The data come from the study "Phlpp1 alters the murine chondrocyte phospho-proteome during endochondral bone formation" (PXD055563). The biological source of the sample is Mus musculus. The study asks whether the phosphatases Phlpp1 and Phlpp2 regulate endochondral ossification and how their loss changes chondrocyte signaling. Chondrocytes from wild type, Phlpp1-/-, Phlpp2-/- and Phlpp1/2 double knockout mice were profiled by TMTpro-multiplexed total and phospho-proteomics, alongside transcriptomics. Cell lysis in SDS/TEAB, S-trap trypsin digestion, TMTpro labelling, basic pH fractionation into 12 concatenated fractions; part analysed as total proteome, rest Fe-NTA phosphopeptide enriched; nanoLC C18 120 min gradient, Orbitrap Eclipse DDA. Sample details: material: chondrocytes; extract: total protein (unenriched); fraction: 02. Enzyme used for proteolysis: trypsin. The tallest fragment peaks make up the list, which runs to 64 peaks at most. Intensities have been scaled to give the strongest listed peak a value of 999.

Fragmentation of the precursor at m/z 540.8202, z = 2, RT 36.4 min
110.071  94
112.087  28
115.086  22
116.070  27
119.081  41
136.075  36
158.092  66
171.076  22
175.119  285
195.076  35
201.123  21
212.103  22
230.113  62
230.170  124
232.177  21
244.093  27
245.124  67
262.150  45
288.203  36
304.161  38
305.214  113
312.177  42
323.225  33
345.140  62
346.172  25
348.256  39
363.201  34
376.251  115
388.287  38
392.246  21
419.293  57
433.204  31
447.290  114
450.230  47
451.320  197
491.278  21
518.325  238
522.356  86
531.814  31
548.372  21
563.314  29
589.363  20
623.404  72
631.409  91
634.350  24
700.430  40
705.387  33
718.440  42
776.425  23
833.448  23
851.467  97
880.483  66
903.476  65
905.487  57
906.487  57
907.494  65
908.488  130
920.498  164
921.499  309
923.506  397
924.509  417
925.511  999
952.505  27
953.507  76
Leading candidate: [+304.2071]-AAAISTSR
ID confidence: 99%
Modifications: a TMTpro tag on the N-terminus
Formula: C39[13C]7H82N12[15N]2O15
Calculated monoisotopic mass: 1079.6260 Da
Precursor error: -0.1 ppm
Intensity explained: 27%
Protein: Protein SDA1 homolog (Sdad1, Q80UZ2)
Annotated peaks:
* 175.119 = y1+
* 518.325 = b3+
* 376.251 = b1+
* 447.290 = b2+
* 305.214 = whole tag
* 631.409 = b4+
* 245.124 = y2-NH3+
* 158.092 = y1-NH3+
* 419.293 = a2+
* 450.230 = y4+
* 262.150 = y2+
* 718.440 = b5+
* 700.430 = b5-H2O+
* 348.256 = a1+
* 363.201 = y3+
* 705.387 = y7+
* 531.814 = precursor-H2O++
* 433.204 = y4-NH3+
* 563.314 = y5+
* 112.087 = imm. R-NH3
* 346.172 = y3-NH3+
* 634.350 = y6+